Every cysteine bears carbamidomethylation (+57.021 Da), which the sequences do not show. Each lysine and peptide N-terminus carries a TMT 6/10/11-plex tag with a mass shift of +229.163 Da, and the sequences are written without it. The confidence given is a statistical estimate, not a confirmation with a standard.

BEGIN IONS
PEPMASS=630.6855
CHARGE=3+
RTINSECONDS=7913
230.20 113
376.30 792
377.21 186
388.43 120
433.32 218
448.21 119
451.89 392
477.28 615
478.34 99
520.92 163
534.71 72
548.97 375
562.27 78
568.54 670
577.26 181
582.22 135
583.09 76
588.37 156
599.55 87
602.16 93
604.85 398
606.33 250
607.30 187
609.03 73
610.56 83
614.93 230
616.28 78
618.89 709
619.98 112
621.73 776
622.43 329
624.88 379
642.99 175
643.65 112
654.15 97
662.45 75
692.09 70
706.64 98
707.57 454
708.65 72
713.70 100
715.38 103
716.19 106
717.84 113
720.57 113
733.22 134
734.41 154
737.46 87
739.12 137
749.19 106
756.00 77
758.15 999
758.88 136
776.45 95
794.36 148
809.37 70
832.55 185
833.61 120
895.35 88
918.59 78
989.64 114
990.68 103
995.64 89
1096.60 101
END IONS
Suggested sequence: IYGVAVYTGMETK - confident
Modified residues: only the fixed ones | Error: -1.5 ppm | Explained intensity: 52% | Bonds covered: 8 of 12 | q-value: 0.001 | Protein: Phospholipid-transporting ATPase IG (ATP11C, Q8NB49) | Position in protein: 260-272 | Species: Homo sapiens | Precursor neutral mass: 1889.035 Da
Peak annotations: 376.30 = y1; 377.21 = y1 isotope; 448.21 = y6²⁺; 477.28 = y2; 520.92 = y7-H2O²⁺; 548.97 = b8²⁺; 568.54 = b9-H2O²⁺; 577.26 = b9²⁺; 588.37 = y3-H2O; 606.33 = y3; 614.93 = y9²⁺; 624.88 = parent-H2O³⁺; 642.99 = b10²⁺; 662.45 = b4; 707.57 = b11²⁺; 715.38 = b5-H2O; 737.46 = y4; 758.15 = b12²⁺; 794.36 = y5; 832.55 = b6; 833.61 = b6 isotope; 895.35 = y6; 995.64 = b7; 1096.60 = b8

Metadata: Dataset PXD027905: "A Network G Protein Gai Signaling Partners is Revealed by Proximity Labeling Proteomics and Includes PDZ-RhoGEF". The analysed material came from Homo sapiens. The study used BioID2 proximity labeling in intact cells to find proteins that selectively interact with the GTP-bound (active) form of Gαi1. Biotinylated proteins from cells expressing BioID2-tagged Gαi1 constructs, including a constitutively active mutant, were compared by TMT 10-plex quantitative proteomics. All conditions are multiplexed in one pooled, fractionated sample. Protease used: trypsin. Instrument used: Orbitrap Fusion. Fragmentation used: CID. Low-resolution MS/MS; allow 0.5 m/z on fragment masses.